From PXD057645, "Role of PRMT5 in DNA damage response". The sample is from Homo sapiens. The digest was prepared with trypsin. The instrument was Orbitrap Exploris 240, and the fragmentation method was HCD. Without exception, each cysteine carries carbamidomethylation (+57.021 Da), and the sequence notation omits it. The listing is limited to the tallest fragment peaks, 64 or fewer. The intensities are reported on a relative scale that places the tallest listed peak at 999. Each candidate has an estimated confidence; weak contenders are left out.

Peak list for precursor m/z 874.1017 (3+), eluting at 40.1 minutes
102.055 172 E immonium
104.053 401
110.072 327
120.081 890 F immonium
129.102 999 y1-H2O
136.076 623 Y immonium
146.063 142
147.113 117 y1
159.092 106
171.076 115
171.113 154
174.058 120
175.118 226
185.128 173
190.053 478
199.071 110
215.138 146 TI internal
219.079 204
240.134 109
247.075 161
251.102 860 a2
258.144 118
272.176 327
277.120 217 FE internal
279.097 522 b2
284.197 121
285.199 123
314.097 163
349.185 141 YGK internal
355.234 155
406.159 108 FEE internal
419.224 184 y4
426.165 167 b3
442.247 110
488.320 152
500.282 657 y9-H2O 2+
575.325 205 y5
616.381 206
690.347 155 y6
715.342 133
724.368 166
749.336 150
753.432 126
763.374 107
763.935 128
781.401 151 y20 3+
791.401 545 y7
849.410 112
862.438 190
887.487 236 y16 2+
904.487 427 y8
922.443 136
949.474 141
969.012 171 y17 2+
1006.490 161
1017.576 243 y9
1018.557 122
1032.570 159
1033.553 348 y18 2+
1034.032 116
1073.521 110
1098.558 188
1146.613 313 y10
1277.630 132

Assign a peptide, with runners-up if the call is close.
DYFEEYGKIDTIEIITDRQSGK 0.99